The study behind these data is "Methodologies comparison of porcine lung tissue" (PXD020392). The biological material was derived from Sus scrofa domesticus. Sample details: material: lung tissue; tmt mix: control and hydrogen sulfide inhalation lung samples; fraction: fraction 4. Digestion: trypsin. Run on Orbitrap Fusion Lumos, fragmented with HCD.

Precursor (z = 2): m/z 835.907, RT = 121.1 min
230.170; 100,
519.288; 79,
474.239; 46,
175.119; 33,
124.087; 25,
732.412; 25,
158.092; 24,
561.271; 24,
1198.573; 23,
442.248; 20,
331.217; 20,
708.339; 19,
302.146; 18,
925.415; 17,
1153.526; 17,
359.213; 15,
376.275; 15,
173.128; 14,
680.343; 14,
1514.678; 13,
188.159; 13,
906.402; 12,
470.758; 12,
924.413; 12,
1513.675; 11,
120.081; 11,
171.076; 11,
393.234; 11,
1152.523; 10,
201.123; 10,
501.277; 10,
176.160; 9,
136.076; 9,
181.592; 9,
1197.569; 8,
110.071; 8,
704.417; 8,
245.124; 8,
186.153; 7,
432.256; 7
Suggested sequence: [TMT6plex]-EDSFESLDSLGSR
Probability correct: 0.99
Close rivals: none in contention
Modified residues: a TMT 6/10/11-plex tag on the N-terminus
Theoretical neutral mass: 1669.7998 Da
Intensity explained: 65%
Backbone bonds with an ion: 8 of 12
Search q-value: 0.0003
Observed mass: 1669.799 Da
Residues whose order the peaks leave open: E5-S6, L7-D8, L10-S12
Fragment ions: 120.081 imm. F, 158.092 y1-NH3, 173.128 internal-SL-CO, 175.119 y1, 201.123 internal-SL, 230.170 intact tag, 245.124 y2-NH3, 302.146 y3-NH3, 331.217 a1, 359.213 b1, 432.256 y4, 474.239 b2, 501.277 y5-H2O, 519.288 y5, 561.271 b3, 680.343 a4, 708.339 b4, 906.402 b6-H2O, 924.413 b6, 1152.523 b8, 1197.569 y11